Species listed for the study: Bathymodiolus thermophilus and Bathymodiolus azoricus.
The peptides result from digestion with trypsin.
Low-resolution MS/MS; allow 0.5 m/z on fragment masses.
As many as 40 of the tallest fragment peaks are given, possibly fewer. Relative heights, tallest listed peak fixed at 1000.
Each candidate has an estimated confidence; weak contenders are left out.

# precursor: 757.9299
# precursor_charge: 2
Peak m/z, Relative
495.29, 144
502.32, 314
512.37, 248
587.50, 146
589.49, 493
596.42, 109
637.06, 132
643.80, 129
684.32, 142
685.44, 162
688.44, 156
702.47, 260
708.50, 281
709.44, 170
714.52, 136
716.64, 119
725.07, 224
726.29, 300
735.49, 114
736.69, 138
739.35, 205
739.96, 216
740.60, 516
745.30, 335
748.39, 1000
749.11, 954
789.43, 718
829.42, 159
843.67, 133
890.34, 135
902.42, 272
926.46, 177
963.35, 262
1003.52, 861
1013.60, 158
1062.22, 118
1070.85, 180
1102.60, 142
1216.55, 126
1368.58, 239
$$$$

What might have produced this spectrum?
ANLNVTLSLSNQLK
Certainty: 99%

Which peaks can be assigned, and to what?
b5-NH3 495.29, y4 502.32, b5 512.37, y5 589.49, b6-NH3 596.42, y6-H2O 684.32, y6-NH3 685.44, y6 702.47, b7-H2O 708.50, b7-H2O iso1 709.44, b7 726.29, parent-H2O++ 749.11, y7 789.43, y8 902.42, b9 926.46, y9 1003.52, b10 1013.60, y10 1102.60, y11 1216.55, b13 1368.58

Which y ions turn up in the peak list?
y4, y5, y6, y7, y8, y9, y10 and y11.

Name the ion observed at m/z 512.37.
The ion b5 accounts for m/z 512.37: the first 5 residues (ANLNV), charge 1+.

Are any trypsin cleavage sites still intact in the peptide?
There are none.

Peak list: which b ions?
b5, b7, b9, b10 and b13.